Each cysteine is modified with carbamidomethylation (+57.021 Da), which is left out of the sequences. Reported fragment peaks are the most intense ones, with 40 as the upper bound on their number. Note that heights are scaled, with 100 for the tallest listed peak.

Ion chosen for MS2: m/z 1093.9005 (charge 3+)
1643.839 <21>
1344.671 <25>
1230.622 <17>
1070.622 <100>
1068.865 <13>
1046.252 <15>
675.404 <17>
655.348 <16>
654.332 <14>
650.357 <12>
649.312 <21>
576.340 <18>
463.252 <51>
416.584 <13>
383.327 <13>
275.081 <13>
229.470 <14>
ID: (-17.03)-QVTDKVTEEGNLVQLANLNCPGQIVISGTAK [toss-up, 60%]
Observed mass: 3278.680 Da
Ion assignments:
| m/z | ion |
|---|---|
| 275.081 | internal NC |
| 463.252 | y5 |
| 576.340 | y6 |
| 649.312 | b12^2+ |
| 675.404 | y7 |
| 1070.622 | y11 |
| 1344.671 | y13 |

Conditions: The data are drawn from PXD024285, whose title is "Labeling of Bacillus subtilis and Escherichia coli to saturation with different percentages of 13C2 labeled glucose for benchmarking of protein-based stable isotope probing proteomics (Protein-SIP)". Organisms in this study: Escherichia coli and Bacillus subtilis subsp. subtilis 6051-HGW. Proteins were proteolysed with trypsin. The instrument in this experiment was Q Exactive Plus; ions were fragmented by HCD.